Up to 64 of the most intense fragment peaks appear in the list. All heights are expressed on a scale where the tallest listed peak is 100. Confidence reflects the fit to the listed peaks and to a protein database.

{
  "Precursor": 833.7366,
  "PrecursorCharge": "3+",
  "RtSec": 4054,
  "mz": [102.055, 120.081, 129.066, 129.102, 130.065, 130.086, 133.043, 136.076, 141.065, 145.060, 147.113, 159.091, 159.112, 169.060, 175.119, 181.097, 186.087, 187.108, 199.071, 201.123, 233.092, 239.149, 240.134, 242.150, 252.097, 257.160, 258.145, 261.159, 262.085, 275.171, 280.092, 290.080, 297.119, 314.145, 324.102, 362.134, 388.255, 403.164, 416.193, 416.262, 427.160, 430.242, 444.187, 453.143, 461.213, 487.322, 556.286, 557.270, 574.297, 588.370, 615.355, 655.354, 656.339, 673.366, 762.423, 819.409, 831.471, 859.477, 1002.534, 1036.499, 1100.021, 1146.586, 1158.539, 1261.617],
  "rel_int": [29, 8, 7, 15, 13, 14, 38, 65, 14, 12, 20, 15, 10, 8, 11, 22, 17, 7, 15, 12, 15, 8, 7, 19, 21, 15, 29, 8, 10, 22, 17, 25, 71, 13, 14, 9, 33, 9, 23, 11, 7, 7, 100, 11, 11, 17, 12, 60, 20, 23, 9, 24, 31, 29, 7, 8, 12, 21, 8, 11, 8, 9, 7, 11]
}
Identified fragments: immonium E = 102.055 | immonium F = 120.081 | y1-H2O = 129.102 | y1-NH3 = 130.086 | immonium C(cam) = 133.043 | immonium Y = 136.076 | internal-GS = 145.060 | y1 = 147.113 | immonium W = 159.091 | b1 = 186.087 | internal-TV = 201.123 | internal-LQ = 242.150 | y2-H2O = 257.160 | y2-NH3 = 258.145 | internal-FL = 261.159 | internal-C(+57.02)E-CO = 262.085 | y2 = 275.171 | internal-C(+57.02)E = 290.080 | b2-NH3 = 297.119 | b2 = 314.145 | internal-YC(+57.02) = 324.102 | y3 = 388.255 | internal-C(+57.02)EI = 403.164 | b3-NH3 = 444.187 | internal-YC(+57.02)E = 453.143 | b3 = 461.213 | y4 = 487.322 | b4-H2O = 556.286 | b4-NH3 = 557.270 | b4 = 574.297 | y5 = 588.370 | b5-H2O = 655.354 | b5-NH3 = 656.339 | b5 = 673.366 | b6-NH3 = 819.409 | y7 = 831.471 | y9 = 1002.534 | y11 = 1146.586 | y12 = 1261.617
Candidate: (+57.02)-QQFLVYC(+57.02)EIDGSGNGWTVLQK
Probability: 25%
Other possibilities: something unlisted, 75%

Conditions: The sample was taken from Mus musculus. Proteolysis: trypsin. Acquired on Q Exactive.